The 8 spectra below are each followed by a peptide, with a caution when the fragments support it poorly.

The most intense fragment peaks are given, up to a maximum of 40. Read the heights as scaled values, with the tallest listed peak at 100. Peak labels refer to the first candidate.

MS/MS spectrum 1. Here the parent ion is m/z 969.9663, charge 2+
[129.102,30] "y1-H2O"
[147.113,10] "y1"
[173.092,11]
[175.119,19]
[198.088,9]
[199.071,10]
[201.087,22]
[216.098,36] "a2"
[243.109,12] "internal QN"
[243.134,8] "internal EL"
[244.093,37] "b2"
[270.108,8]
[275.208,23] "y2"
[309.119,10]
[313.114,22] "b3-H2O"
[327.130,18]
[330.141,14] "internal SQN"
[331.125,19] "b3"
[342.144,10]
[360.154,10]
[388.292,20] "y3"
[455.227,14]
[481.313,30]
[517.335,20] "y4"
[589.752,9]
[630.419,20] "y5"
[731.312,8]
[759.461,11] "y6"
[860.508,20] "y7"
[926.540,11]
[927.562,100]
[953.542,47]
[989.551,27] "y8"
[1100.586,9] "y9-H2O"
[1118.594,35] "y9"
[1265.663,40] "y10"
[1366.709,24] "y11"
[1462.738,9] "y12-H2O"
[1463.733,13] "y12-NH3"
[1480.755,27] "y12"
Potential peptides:
#1 (+43.01)-AESQNTFEETELELKK [99%]
Theoretical neutral mass: 1937.9218 Da; Bond coverage: 14 of 15; Protein match: WD repeat-containing protein 44 (WDR44, Q5JSH3)

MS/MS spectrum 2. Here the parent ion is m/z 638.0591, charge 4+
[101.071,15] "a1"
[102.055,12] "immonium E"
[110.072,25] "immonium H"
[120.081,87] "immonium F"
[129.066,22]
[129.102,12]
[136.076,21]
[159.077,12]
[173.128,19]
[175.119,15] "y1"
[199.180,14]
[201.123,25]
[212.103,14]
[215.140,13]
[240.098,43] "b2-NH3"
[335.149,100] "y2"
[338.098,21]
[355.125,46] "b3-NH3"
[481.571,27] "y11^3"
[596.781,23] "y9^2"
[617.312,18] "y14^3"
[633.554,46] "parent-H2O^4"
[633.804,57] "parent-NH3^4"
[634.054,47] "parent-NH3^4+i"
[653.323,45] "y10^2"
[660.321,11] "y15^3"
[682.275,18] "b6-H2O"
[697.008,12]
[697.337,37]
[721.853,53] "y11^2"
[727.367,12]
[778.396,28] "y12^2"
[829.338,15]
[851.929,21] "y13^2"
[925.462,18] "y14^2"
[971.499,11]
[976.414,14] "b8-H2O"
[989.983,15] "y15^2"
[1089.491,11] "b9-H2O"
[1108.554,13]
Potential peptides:
#1 QQDAQEFFLHLINMVERN(+0.98)C(+57.02)R [85%]
Theoretical neutral mass: 2548.1951 Da; Bond coverage: 9 of 19; Protein match: Ubiquitin carboxyl-terminal hydrolase 5 (USP5, P45974)

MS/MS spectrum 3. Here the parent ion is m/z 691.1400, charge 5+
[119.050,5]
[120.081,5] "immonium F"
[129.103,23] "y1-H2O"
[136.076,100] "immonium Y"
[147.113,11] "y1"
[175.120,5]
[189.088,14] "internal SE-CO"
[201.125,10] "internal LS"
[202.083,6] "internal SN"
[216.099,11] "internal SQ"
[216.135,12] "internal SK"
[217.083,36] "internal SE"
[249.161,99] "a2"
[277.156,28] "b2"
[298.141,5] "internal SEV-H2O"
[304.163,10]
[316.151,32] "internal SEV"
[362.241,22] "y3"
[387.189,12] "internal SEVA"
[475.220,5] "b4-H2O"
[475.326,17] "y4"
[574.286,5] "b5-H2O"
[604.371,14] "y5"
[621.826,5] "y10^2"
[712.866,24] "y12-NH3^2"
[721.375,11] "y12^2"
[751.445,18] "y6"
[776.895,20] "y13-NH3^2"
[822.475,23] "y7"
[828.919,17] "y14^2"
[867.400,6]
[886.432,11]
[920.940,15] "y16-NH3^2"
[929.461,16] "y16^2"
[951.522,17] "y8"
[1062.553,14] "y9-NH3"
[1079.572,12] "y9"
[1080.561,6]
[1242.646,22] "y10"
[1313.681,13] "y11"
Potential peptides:
#1 YLSEVASGDNKQTTVSNSQQAYQEAFEISKK isolated at M+1 [35%]
#2 YLSEVASGDN(+0.98)KQTTVSNSQQAYQEAFEISKK [20%]
#3 YLSEVASGDNKQTTVSN(+0.98)SQQAYQEAFEISKK [20%]
#4 YLSEVASGDNKQ(+0.98)TTVSNSQQAYQEAFEISKK [10%]
Protein match: 14-3-3 protein beta/alpha (YWHAB, P31946)

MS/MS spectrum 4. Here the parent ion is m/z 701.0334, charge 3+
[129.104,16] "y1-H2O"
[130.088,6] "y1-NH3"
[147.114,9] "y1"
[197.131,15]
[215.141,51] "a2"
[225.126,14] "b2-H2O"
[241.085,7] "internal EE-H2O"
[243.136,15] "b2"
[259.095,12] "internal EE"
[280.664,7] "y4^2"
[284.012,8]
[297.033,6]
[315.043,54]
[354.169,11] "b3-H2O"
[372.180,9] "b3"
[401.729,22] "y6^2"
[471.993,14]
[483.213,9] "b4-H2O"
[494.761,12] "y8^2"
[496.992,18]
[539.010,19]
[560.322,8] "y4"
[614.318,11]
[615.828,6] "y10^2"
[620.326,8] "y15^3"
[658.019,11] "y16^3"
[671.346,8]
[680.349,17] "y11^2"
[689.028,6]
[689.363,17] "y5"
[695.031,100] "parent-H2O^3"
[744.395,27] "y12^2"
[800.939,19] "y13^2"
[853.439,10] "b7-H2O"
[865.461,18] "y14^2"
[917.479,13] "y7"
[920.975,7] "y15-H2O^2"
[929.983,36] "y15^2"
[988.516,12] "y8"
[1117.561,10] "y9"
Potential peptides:
#1 ELEELKEIEADLERQEK [99%]
Theoretical neutral mass: 2100.0586 Da; Bond coverage: 14 of 16; Protein match: Kinetochore protein Spc24 (SPC24, Q8NBT2)

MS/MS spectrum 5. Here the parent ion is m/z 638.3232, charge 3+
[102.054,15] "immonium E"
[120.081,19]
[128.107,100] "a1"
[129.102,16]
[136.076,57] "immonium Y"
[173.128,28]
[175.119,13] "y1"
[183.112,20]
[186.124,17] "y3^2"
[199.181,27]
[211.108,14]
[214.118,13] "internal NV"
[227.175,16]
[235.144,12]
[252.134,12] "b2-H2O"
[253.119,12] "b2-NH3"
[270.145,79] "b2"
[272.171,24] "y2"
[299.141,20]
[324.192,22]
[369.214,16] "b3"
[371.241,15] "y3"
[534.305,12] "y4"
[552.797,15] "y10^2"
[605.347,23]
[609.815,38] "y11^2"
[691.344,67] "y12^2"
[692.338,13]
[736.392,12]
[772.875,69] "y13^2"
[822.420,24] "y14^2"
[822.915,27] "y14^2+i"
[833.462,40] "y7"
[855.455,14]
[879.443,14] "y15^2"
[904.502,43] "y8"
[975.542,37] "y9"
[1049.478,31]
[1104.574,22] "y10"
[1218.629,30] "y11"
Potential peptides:
#1 (+42.01)-INVYYNEAAGNKYVPR [99%]
Theoretical neutral mass: 1911.9479 Da; Bond coverage: 13 of 15; Protein match: Tubulin beta-2A chain (TUBB2A, Q13885)

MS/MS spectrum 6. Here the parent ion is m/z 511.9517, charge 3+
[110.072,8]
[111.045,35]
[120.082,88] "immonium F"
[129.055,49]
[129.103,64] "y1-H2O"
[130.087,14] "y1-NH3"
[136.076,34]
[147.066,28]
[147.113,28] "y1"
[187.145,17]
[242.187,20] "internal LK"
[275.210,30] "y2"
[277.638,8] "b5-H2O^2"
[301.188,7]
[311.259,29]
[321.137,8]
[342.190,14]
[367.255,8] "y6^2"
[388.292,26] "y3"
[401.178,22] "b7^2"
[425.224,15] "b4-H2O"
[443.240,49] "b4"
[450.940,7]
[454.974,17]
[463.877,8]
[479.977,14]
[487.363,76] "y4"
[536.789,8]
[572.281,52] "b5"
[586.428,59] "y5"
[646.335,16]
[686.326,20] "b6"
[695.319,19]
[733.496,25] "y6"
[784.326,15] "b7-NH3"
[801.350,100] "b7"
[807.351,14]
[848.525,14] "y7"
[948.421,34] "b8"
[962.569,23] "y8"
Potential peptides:
#1 (+43.01)-RTAAENDFVVLKK [99%]
Theoretical neutral mass: 1532.8311 Da; Bond coverage: 9 of 12; Protein match: Keratin, type II cytoskeletal 4 (KRT4, P19013)

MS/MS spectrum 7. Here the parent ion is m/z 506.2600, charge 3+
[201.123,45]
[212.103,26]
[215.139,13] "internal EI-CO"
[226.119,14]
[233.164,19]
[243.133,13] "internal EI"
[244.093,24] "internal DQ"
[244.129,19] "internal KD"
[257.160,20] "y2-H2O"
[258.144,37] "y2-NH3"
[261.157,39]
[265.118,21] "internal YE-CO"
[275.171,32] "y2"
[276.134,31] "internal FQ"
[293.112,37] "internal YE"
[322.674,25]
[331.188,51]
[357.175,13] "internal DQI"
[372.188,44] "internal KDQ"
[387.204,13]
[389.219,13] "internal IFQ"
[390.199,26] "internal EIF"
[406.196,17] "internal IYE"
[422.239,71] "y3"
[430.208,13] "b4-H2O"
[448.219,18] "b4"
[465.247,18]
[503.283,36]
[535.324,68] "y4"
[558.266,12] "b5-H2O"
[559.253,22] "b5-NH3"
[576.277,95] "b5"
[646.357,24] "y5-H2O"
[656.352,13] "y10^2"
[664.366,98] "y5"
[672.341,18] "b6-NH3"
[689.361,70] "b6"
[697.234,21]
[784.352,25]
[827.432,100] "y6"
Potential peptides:
#1 GFKDQIYEIFQK isolated at M+1 [90%]
Theoretical neutral mass: 1514.7769 Da; Bond coverage: 8 of 11; Protein match: Eukaryotic initiation factor 4A-II (EIF4A2, Q14240)

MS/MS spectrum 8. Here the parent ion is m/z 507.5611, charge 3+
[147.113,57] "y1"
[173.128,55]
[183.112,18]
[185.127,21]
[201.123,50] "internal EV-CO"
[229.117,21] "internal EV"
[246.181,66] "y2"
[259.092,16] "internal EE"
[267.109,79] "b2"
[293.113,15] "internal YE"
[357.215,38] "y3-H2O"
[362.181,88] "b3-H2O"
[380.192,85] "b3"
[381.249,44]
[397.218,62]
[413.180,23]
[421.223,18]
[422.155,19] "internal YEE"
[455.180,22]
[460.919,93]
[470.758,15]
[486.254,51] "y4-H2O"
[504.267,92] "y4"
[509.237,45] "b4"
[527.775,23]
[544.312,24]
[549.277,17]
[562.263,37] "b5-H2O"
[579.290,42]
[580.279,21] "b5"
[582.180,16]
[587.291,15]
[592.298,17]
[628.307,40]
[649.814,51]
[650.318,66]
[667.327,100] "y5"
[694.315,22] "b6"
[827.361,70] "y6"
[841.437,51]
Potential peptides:
#1 HELQ(+0.98)ANC(+57.02)YEEVK [95%]
Theoretical neutral mass: 1519.6613 Da; Bond coverage: 9 of 11; Protein match: Cofilin-1 (CFL1, P23528)

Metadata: The biological material was derived from Homo sapiens. The protease used was trypsin. The method of fragmentation was HCD.